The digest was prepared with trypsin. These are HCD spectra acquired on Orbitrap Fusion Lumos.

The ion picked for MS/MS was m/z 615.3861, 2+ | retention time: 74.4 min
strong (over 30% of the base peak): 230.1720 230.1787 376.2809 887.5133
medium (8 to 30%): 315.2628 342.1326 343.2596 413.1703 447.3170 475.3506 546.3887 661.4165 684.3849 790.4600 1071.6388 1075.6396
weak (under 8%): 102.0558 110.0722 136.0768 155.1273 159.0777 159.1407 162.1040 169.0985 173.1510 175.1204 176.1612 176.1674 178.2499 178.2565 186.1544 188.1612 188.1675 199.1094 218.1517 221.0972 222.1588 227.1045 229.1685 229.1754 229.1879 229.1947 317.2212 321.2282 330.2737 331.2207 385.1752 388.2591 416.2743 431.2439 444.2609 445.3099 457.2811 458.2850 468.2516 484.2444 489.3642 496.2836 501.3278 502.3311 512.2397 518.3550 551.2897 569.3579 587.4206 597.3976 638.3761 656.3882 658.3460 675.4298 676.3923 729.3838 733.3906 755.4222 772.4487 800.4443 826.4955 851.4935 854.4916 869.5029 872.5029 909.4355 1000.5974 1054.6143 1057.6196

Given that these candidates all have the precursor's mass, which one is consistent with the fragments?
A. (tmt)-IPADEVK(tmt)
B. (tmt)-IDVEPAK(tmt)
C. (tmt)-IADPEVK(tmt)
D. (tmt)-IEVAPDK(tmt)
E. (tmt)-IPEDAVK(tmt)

E fits best.

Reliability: 0.99
Peak annotations: 376.2809 [y1], 475.3506 [y2], 546.3887 [y3], 661.4165 [y4], 790.4600 [y5], 887.5133 [y6], 444.2609 [y6^2+], 343.2596 [b1], 569.3579 [b3], 684.3849 [b4], 755.4222 [b5], 854.4916 [b6], 772.4487 [y5-H2O], 869.5029 [y6-H2O], 315.2628 [a1], 656.3882 [a4], 826.4955 [a6], 199.1094 [internal PE-CO], 227.1045 [internal PE], 342.1326 [internal PED], 413.1703 [internal PEDA], 512.2397 [internal PEDAV], 102.0558 [E immonium], 230.1720 [cleaved tag]